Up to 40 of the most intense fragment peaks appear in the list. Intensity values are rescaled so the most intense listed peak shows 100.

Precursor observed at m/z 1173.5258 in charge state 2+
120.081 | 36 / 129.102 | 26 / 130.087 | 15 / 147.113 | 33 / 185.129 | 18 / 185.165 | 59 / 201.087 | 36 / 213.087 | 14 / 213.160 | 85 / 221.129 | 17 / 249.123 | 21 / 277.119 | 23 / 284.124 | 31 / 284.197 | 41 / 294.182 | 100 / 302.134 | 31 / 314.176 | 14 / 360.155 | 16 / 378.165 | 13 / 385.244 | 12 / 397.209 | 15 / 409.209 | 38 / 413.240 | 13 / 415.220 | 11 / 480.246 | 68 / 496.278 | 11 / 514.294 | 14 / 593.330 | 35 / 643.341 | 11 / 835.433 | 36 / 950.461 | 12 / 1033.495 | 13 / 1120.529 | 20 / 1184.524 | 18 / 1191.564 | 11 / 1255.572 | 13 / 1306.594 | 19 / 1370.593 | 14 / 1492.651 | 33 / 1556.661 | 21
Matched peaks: y1 +K 147.113, y2 +F 294.182, y3 +D 409.209, y4 +A 480.246, y5 +I 593.330, y7 +NQ 835.433, y8 +D 950.461, y10 +SM[Oxidation] 1184.524, y11 +A 1255.572, y12 +D 1370.593, y14 +GE 1556.661, b2 +VL 213.160, b3 +A 284.197, b4 +E 413.240, b5 +T 514.294, y1-H2O 129.102, y1-NH3 130.087, y9-CH4SO 1033.495, y10-CH4SO 1120.529, y11-CH4SO 1191.564, y12-CH4SO 1306.594, y14-CH4SO 1492.651, b5-H2O 496.278, b6-H2O 643.341, a2 185.165, a4 385.244, internal-LA 185.129, internal-AE 201.087, internal-TF-CO 221.129, internal-TF 249.123, internal-FE 277.119, internal-AET-H2O 284.124, internal-AET 302.134, internal-ETF-H2O 360.155, internal-ETF 378.165, internal-LAET 415.220, imm. F 120.081
Sequence: VLAETFEGEDASM[Oxidation]DNQIADFK (confidence 0.99)
Molecular formula: C100H152N24O39S | Error: +0.1 ppm | Cleavages seen: 15 of 20 | Precursor neutral mass: 2345.037 Da

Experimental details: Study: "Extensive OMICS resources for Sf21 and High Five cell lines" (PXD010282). Species in the dataset: Spodoptera frugiperda and Trichoplusia ni. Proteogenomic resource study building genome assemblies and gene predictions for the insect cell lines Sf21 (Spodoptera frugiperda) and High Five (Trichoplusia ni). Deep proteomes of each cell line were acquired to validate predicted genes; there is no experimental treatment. Recorded for this sample: strain: Sf21; material: cells; extract: tryptic peptides, high pH reversed-phase prefractionated; method: MaxQuant Andromeda peak list, HCD FTMS. Peptides were generated by digestion with trypsin. Note that fragments of known charge are reported as if singly charged.